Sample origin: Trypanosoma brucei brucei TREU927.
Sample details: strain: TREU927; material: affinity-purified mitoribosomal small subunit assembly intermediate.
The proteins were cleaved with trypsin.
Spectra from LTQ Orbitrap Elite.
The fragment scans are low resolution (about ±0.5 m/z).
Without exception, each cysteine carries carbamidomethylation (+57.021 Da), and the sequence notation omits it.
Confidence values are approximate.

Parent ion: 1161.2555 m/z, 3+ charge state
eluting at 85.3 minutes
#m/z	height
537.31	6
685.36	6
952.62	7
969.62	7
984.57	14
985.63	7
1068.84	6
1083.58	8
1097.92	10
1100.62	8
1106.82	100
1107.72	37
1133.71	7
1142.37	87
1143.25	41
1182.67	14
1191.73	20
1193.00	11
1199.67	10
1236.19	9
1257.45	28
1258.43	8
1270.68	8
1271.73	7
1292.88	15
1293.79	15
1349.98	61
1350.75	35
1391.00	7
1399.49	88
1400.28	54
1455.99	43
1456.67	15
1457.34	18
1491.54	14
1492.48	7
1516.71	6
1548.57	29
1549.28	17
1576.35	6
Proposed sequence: SSLVNAIVNAMVAPYGHLQGTTSSVNFYNIADK (prob. 90%)
Modifications: none; Chemical formula: C154H241N41O49S; Theoretical neutral mass: 3480.7348 Da; Mass error: +2.8 ppm; Intensity explained: 63%; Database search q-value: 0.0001
Peaks accounted for: [(685.36, "b(7)"), (952.62, "b(10)-NH3"), (969.62, "b(10)"), (984.57, "y(8)"), (985.63, "y(8) iso1"), (1083.58, "y(9)"), (1100.62, "b(11)"), (1106.82, "y(20)^2+"), (1142.37, "y(21)^2+"), (1182.67, "b(12)-NH3 or y(22)-H2O^2+"), (1199.67, "b(12)"), (1257.45, "y(23)^2+ or y(11)"), (1270.68, "b(13)"), (1271.73, "b(13) iso1"), (1292.88, "y(24)^2+"), (1349.98, "y(25)^2+"), (1399.49, "y(26)^2+"), (1455.99, "y(27)^2+"), (1491.54, "y(28)^2+"), (1516.71, "y(14)"), (1548.57, "y(29)^2+")]